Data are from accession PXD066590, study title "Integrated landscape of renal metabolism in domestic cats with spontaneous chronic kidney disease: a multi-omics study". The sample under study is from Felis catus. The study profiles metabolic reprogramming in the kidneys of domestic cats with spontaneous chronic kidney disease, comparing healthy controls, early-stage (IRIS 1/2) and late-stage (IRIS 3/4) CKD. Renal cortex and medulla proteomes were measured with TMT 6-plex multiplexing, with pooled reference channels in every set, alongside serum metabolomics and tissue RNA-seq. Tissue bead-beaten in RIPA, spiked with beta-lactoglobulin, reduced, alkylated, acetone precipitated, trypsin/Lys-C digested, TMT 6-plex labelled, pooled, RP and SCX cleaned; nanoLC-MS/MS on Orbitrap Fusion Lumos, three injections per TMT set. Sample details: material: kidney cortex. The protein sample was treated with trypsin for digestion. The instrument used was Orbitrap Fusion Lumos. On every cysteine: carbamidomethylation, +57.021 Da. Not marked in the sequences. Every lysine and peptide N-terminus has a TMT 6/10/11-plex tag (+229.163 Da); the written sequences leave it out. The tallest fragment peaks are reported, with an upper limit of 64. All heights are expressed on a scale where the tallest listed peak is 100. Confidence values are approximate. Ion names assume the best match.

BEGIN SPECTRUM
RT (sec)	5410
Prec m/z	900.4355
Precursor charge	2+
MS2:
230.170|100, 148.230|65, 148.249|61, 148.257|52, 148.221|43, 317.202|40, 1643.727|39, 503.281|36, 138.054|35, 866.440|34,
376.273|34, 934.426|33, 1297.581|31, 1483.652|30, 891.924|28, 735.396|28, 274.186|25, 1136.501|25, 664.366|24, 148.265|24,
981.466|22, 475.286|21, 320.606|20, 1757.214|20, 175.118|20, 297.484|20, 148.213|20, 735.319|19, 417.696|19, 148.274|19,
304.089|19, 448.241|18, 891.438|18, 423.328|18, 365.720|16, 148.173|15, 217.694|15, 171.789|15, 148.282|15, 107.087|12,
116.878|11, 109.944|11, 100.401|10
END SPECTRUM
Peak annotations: y1 = 376.273; y3 = 664.366; y4 = 735.396; y5 = 866.440; y6 = 981.466; y9 = 1297.581; y10 = 1483.652; b1 = 317.202; b2 = 503.281; b6 = 934.426; b8 = 1136.501; a2 = 475.286; prec-H2O(2+) = 891.438; prec-NH3(2+) = 891.924; whole tag = 230.170
Match: SWMNADMACQK [confident]
Modifications: only the fixed ones; Monoisotopic mass: 1798.8570 Da; Matched intensity: 43%; Backbone bonds with an ion: 7 of 10; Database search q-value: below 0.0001; Protein: C-type lectin domain-containing protein (LOC101081885, A0ABI7VYN0); Location: 149-159; Organism: Felis catus; Residues whose order the peaks leave open: M3-A5, C9-Q10